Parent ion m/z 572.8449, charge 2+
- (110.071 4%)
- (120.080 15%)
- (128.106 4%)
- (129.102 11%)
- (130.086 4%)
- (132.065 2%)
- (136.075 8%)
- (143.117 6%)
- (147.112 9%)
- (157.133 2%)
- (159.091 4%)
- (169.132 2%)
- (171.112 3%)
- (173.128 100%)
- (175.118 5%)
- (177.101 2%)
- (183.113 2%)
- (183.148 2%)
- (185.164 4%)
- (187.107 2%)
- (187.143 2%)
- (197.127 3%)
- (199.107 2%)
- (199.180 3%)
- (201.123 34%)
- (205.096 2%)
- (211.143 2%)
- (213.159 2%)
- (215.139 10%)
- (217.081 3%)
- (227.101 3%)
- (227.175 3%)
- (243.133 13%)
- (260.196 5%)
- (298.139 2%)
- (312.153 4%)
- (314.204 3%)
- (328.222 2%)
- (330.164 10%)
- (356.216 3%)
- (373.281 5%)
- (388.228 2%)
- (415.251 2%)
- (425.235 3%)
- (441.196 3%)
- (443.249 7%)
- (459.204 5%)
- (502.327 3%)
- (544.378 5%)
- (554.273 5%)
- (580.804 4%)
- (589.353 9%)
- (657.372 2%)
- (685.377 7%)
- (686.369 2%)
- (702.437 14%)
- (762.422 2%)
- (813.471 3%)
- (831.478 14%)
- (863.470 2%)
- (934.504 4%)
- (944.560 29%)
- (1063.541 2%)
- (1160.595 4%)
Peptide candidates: {"TVLEISELIK": "99%"}
Modifications: none
Elemental formula: C52H93N11O17
Calculated monoisotopic mass: 1143.6751 Da
Precursor error: +0.1 ppm
Bonds covered: 7 of 9
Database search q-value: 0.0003
Residues whose order the peaks leave open: T1-V2, S6-E7
What each peak is:
- y1-H2O, 129.102
- y1-NH3, 130.086
- y1, 147.112
- a2, 173.128
- b2-H2O, 183.113
- int VL-CO, 185.164
- int LI-CO, 199.180
- b2, 201.123
- int VL, 213.159
- int LE-CO, 215.139
- int SE, 217.081
- int LI, 227.175
- int LE, 243.133
- y2, 260.196
- int EIS-H2O, 312.153
- b3, 314.204
- int EIS, 330.164
- int LEI, 356.216
- y3, 373.281
- a4, 415.251
- b4-H2O, 425.235
- b4, 443.249
- int EISE, 459.204
- y5, 589.353
- y6, 702.437
- y7-H2O, 813.471
- y7, 831.478
- y8, 944.560

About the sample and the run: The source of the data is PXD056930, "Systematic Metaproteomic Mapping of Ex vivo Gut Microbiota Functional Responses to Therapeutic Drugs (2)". Ex vivo fecal microbiota cultured with drugs; proteins trypsin-digested; label-free nanoLC-MS/MS on C18 tip column, 1 h gradient, Orbitrap Exploris 480, DDA top-15 HCD. Experimental condition: organism: human gut metagenome; material: feces (ex vivo cultured gut microbiota). The proteins were cleaved with trypsin. For these measurements the instrument was Orbitrap Exploris 480 and fragmentation was done by HCD.